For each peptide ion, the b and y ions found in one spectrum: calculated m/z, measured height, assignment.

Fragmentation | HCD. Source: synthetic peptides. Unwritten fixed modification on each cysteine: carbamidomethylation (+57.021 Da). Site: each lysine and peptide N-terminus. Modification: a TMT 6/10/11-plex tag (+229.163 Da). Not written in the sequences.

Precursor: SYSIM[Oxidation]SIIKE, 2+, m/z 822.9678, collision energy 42
317.202	81	b1
480.266	51	b2
505.318	74	y2
567.298	100	b3
618.402	40	y3
680.382	43	b4
731.486	21	y4
818.518	20	y5
827.417	6	b5
914.449	5	b6
965.554	2	y6
1027.533	3	b7
1078.638	2	y7

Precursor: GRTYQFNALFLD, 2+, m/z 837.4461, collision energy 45
247.129	7	y2
287.192	2	b1
443.293	4	b2
491.769	17	b6^2
544.340	1	b3
548.790	100	b7^2
584.309	15	b8^2
640.851	2	b9^2
707.404	7	b4
835.462	6	b5
982.531	6	b6
1096.574	14	b7
1167.611	5	b8

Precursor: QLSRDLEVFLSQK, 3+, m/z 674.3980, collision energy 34
120.081	13	F immonium
252.671	4	y2^2
296.187	6	y3^2
352.729	4	y4^2
357.727	6	b4^2
358.229	15	b1
376.276	41	y1
415.240	40	b5^2
426.263	5	y5^2
471.313	6	b2
471.782	9	b6^2
504.334	31	y2
536.303	57	b7^2
585.838	40	b8^2
591.366	100	y3
659.372	84	b9^2
704.450	43	y4
715.914	55	b10^2
759.430	20	b11^2
775.941	5	y11^2
823.459	11	b12^2
832.483	20	y12^2
851.519	22	y5
950.587	12	y6
1071.600	5	b7
1170.668	6	b8
1192.714	6	y8
1317.736	4	b9

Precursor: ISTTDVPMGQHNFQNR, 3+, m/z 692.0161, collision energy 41
175.119	22	y1
289.162	4	y2
343.254	17	b1
408.199	5	y6^2
417.220	4	y3
430.286	10	b2
500.739	1	y8^2
531.334	9	b3
564.289	12	y4
614.786	1	y10^2
632.382	7	b4
678.332	18	y5
747.409	100	b5
815.391	13	y6
846.477	15	b6
943.449	3	y7
1000.471	10	y8
1131.511	6	y9
1228.564	9	y10

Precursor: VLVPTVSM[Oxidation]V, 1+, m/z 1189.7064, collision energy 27
329.239	7	b1
352.154	2	y3
442.323	22	b2
541.391	100	b3
638.444	1	b4
649.323	33	y6
739.492	7	b5
748.391	4	y7
838.560	20	b6
861.475	3	y8
925.592	7	b7
1072.627	4	b8

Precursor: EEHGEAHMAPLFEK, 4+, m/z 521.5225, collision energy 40
313.161	4	b3^2
326.697	1	y3^2
340.496	8	b7^3
341.672	3	b4^2
359.213	4	b1
376.276	45	y1
384.176	6	b8^3
406.193	12	b5^2
407.855	10	b9^3
431.765	4	y5^2
441.711	21	b6^2
488.255	8	b2
505.318	49	y2
510.241	100	b7^2
575.761	27	b8^2
611.280	41	b9^2
625.314	6	b3
652.387	47	y3
659.806	3	b10^2
682.336	3	b4
716.348	2	b11^2
765.471	9	y4
811.378	16	b5
854.404	4	b13^2
862.524	7	y5
882.415	34	b6
1019.474	1	b7

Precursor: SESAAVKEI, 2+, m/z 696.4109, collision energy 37
317.202	37	b1
446.245	58	b2
533.277	39	b3
566.342	79	b7^2
604.314	53	b4
618.402	74	y3
630.864	99	b8^2
675.351	100	b5
717.471	43	y4
774.419	77	b6
788.508	41	y5
859.545	19	y6
946.577	48	y7
1075.620	14	y8

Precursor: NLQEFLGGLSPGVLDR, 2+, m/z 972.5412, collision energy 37
175.119	100	y1
290.146	7	y2
344.213	96	b1
403.230	10	y3
457.297	51	b2
502.298	4	y4
559.320	5	y5
585.356	52	b3
656.373	41	y6
714.398	69	b4
743.405	20	y7
744.396	3	y14^2
856.489	6	y8
861.467	53	b5
913.510	14	y9
970.532	50	y10
974.551	29	b6
1031.572	14	b7
1083.616	26	y11
1088.594	29	b8
1201.678	18	b9
1230.684	34	y12
1288.710	18	b10
1359.727	22	y13
1442.784	2	b12
1487.785	19	y14
1541.853	2	b13
1600.869	13	y15
1769.964	7	b15

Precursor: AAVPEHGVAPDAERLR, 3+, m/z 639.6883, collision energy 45
175.119	33	y1
222.656	3	y3^2
288.203	9	y2
301.207	25	b1
322.696	10	y5^2
372.244	68	b2
417.737	28	b6^2
428.735	2	y7^2
444.304	5	y3
446.248	20	b7^2
464.254	2	y8^2
471.313	100	b3
542.299	2	y10^2
568.366	3	b4
610.828	3	y11^2
637.341	2	b11^2
644.384	11	y5
697.408	69	b5
759.411	1	y6
815.431	2	b14^2
856.464	6	y7
891.489	1	b7
927.501	10	y8
1083.591	4	y10

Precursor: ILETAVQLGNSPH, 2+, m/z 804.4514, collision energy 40
156.077	100	y1
253.130	71	y2
340.162	5	y3
343.254	42	b1
426.222	2	y8^2
456.338	25	b2
511.226	5	y5
585.381	36	b3
624.310	4	y6
686.429	45	b4
757.466	85	b5
851.437	2	y8
856.534	44	b6
984.593	31	b7
1097.677	3	b8
1154.698	2	b9
1268.741	2	b10

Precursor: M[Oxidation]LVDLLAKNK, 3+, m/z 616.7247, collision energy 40
376.276	32	y1
377.206	15	b1
424.292	15	y3^2
459.810	28	y4^2
490.319	42	y2
516.352	17	y5^2
572.895	100	y6^2
630.408	29	y7^2
679.942	34	y8^2
704.385	17	b4
736.484	36	y9^2
817.469	7	b5
847.577	23	y3
918.614	38	y4
1031.698	16	y5
1144.782	6	y6
1259.809	13	y7
1358.877	3	y8

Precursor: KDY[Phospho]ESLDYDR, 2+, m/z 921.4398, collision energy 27
175.119	76	y1
290.146	8	y2
453.209	100	y3
568.236	11	y4
587.428	16	b1
695.339	6	b7^2
702.455	31	b2
768.352	14	y6
834.384	16	b9^2
1074.527	12	b4
1140.425	23	y8
1255.451	10	y9
1274.643	6	b6
1389.670	52	b7
1667.761	34	b9